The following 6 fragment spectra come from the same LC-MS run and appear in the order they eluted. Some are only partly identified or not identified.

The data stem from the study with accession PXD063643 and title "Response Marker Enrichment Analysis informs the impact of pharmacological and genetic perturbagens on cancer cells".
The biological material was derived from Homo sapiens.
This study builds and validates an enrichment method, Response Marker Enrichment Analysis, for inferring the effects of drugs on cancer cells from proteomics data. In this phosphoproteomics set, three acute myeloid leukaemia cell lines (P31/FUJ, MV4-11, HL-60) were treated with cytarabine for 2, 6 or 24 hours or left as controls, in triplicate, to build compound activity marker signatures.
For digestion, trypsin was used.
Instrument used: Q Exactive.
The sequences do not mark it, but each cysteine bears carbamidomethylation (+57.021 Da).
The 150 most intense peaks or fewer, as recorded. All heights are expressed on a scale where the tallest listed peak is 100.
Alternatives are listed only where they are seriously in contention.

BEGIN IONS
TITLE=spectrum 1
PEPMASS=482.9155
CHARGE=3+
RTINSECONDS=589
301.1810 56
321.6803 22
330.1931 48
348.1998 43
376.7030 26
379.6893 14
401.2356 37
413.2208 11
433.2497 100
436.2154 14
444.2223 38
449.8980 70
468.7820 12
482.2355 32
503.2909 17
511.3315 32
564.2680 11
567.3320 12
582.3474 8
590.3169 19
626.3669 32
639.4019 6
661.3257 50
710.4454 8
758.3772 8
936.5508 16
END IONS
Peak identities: 301.1810 -> y3, 413.2208 -> b4-H3PO4, 468.7820 -> y9²⁺, 503.2909 -> y10-H3PO4²⁺, 511.3315 -> y5, 567.3320 -> y11-H3PO4²⁺, 710.4454 -> y7, 936.5508 -> y9
Top hit: TNKS(ph)PEAKPLPGK [98%]
Modifications: phosphorylation on S4
Elemental formula: C60H104N17O22P
Taxon: Homo sapiens
Measured neutral mass: 1445.725 Da

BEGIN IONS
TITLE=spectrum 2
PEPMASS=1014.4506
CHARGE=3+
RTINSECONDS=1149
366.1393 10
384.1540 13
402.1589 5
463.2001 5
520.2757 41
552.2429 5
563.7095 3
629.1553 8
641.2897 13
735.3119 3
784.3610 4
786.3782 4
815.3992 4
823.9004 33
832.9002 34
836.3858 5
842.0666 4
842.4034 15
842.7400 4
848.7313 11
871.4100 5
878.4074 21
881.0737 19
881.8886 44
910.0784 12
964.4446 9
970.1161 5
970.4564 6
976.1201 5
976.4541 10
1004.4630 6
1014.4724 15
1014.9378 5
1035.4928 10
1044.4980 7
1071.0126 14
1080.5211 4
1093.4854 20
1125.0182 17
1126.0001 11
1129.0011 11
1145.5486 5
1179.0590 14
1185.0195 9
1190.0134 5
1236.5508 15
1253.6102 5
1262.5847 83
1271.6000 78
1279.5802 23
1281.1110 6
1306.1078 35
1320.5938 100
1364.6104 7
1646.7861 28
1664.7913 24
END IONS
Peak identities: 384.1540 -> b4-H2O, 402.1589 -> b4, 520.2757 -> y4, 552.2429 -> b6-H2O, 832.9002 -> y16-H3PO4²⁺, 881.8886 -> y16²⁺, 1044.4980 -> y20-H3PO4²⁺, 1093.4854 -> y20²⁺, 1126.0001 -> b23-NH3²⁺, 1129.0011 -> y21²⁺, 1236.5508 -> y23²⁺, 1271.6000 -> y12-H3PO4, 1279.5802 -> b13, 1320.5938 -> y25²⁺, 1664.7913 -> y16-H3PO4
Top hit: EGQSPASQAGTQHPPAQATAHSQSS(ph)PEFK [50%]; or EGQSPASQAGTQHPPAQATAHS(ph)QSSPEFK [20%]; or EGQSPASQAGTQHPPAQATAHSQS(ph)SPEFK [10%]; or EGQSPASQAGTQHPPAQAT(ph)AHSQSSPEFK [5%]
Taxon: Homo sapiens
Measured neutral mass: 3040.330 Da

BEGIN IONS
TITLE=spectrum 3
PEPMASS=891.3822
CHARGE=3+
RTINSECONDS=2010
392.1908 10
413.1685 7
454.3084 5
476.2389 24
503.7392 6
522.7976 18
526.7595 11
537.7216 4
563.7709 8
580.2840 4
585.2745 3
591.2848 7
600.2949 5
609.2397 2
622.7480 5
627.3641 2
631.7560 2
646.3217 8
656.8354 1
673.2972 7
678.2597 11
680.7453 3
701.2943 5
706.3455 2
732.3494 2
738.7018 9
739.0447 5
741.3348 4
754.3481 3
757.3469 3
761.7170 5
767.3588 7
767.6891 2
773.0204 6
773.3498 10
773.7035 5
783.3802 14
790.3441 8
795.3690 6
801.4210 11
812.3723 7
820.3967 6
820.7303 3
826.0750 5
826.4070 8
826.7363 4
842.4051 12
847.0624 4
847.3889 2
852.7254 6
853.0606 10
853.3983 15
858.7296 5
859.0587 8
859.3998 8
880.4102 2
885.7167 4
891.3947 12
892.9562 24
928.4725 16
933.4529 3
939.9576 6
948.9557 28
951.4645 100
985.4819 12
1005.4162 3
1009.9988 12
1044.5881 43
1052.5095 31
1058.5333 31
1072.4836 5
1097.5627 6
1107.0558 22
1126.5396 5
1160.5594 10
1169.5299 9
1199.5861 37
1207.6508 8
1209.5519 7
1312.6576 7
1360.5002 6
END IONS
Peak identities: 392.1908 -> y6²⁺, 476.2389 -> y8²⁺, 526.7595 -> y9²⁺, 591.2848 -> y10-H2O²⁺, 600.2949 -> y10²⁺, 609.2397 -> b5, 631.7560 -> b12-H3PO4²⁺, 646.3217 -> y5, 656.8354 -> y11²⁺, 678.2597 -> b6-H3PO4, 680.7453 -> b12²⁺, 773.0204 -> y20³⁺, 773.3498 -> y20³⁺ 13C, 783.3802 -> y6, 812.3723 -> b15-H3PO4²⁺, 858.7296 -> p-H3PO4³⁺, 859.0587 -> p-H3PO4³⁺ 13C, 859.3998 -> p-H3PO4³⁺ 13C2, 885.7167 -> p-NH3³⁺, 933.4529 -> y8-H2O, 939.9576 -> y17-H2O²⁺, 948.9557 -> y17²⁺, 951.4645 -> y8, 1005.4162 -> b18-NH3²⁺, 1052.5095 -> y9, 1199.5861 -> y10, 1312.6576 -> y11, 1360.5002 -> b12
Top hit: TSS(ph)PRS(ph)PPSSSEIFTPAHEENVR [50%]; or TS(ph)SPRS(ph)PPSSSEIFTPAHEENVR [20%]; or T(ph)SSPRS(ph)PPSSSEIFTPAHEENVR [10%]
Taxon: Homo sapiens
Measured neutral mass: 2671.125 Da

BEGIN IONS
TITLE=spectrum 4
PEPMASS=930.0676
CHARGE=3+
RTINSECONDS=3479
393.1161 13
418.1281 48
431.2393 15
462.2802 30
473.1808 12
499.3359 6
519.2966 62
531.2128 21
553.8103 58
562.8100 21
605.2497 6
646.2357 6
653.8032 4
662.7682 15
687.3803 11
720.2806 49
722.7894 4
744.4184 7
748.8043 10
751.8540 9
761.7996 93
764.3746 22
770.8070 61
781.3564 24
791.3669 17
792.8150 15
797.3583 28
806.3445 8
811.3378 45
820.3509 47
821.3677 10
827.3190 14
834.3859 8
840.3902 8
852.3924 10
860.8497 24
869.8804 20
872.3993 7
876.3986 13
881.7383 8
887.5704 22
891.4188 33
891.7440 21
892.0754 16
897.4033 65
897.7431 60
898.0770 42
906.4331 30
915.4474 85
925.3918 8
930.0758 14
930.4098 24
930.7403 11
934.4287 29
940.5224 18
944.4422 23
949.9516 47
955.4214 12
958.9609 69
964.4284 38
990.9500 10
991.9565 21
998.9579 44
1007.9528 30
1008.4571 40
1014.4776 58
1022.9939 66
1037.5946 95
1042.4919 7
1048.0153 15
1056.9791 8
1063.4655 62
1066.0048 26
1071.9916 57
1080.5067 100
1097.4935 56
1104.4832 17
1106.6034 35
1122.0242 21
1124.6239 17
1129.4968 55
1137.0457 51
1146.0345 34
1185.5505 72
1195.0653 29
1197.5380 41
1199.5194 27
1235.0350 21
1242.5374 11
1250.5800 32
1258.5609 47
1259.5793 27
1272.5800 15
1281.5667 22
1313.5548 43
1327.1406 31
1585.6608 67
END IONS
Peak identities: 462.2802 -> y4, 519.2966 -> y9²⁺, 553.8103 -> y10-H2O²⁺, 562.8100 -> y10²⁺, 687.3803 -> y6, 840.3902 -> y15²⁺, 897.4033 -> p-H3PO4³⁺, 897.7431 -> p-H3PO4³⁺ 13C, 898.0770 -> p-H3PO4³⁺ 13C2, 940.5224 -> y8, 1037.5946 -> y9, 1106.6034 -> y10-H2O, 1124.6239 -> y10, 1272.5800 -> b23-H3PO4²⁺
Top hit: MEDLDQS(ph)PLVS(ph)SSDSPPRPQPAFK [35%]; or MEDLDQS(ph)PLVSS(ph)SDSPPRPQPAFK [25%]; or MEDLDQS(ph)PLVSSS(ph)DSPPRPQPAFK [15%]; or MEDLDQS(ph)PLVSSSDS(ph)PPRPQPAFK [5%]
Taxon: Homo sapiens
Measured neutral mass: 2787.181 Da

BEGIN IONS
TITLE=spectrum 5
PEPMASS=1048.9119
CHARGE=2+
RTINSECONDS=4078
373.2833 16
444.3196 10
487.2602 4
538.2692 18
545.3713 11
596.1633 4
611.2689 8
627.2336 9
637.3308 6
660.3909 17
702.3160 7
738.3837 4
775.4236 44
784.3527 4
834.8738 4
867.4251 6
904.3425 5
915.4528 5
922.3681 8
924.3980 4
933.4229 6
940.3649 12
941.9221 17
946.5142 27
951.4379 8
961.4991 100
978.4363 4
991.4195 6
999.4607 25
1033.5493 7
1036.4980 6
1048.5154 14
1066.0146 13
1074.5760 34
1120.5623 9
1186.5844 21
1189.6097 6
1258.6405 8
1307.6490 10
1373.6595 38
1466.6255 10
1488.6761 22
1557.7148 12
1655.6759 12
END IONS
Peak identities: 373.2833 -> y3, 444.3196 -> y4, 545.3713 -> y5, 660.3909 -> y6, 775.4236 -> y7, 961.4991 -> y8, 1074.5760 -> y9, 1189.6097 -> y10, 1258.6405 -> y11-H3PO4, 1373.6595 -> y12-H3PO4, 1488.6761 -> y13-H3PO4, 1655.6759 -> y14-H3PO4
Top hit: GTGQS(ph)DDS(ph)DIWDDTALIK [55%]; or GT(ph)GQSDDS(ph)DIWDDTALIK [40%]
Taxon: Homo sapiens
Measured neutral mass: 2095.809 Da

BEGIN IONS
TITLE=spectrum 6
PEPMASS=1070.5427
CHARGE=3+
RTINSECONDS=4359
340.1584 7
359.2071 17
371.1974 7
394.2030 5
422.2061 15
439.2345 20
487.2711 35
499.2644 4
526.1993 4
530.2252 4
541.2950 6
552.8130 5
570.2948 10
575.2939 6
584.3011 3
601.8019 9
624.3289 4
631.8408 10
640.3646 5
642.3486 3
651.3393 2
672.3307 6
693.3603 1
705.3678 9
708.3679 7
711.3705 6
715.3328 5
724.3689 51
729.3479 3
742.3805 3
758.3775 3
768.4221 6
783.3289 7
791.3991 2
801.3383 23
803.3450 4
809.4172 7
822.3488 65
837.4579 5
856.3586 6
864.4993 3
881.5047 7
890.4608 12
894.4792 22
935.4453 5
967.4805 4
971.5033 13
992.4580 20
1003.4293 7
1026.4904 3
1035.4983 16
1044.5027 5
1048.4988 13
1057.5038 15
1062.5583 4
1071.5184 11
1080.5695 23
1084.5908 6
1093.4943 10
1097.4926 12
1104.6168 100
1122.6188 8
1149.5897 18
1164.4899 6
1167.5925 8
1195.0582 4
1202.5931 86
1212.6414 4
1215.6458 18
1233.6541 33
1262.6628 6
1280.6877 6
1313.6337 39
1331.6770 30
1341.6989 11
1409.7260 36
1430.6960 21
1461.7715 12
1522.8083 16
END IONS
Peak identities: 340.1584 -> b4, 359.2071 -> y3, 422.2061 -> b5-NH3, 439.2345 -> b5, 499.2644 -> y5-H3PO4, 526.1993 -> y4, 552.8130 -> y11-H3PO4²⁺, 601.8019 -> y11²⁺, 708.3679 -> b8, 724.3689 -> y7-H3PO4, 791.3991 -> b9-H2O, 809.4172 -> b9, 822.3488 -> y7, 837.4579 -> y8-H3PO4, 894.4792 -> y9-H3PO4, 935.4453 -> y8, 967.4805 -> b11, 992.4580 -> y9, 1062.5583 -> b12-H2O, 1080.5695 -> b12, 1104.6168 -> y11-H3PO4, 1149.5897 -> b13-H2O, 1167.5925 -> b13, 1202.5931 -> y11, 1233.6541 -> y12-H3PO4, 1262.6628 -> b14-H2O, 1280.6877 -> b14, 1313.6337 -> y12-H2O, 1409.7260 -> b15, 1430.6960 -> y13, 1461.7715 -> y14-H3PO4, 1522.8083 -> b16
Top hit: GPGQVPTATSALSLELQEVEPLGLPQAS(ph)PSR [98%]
Modifications: phosphorylation on S28
Elemental formula: C136H226N37O50P
Taxon: Homo sapiens
Measured neutral mass: 3208.606 Da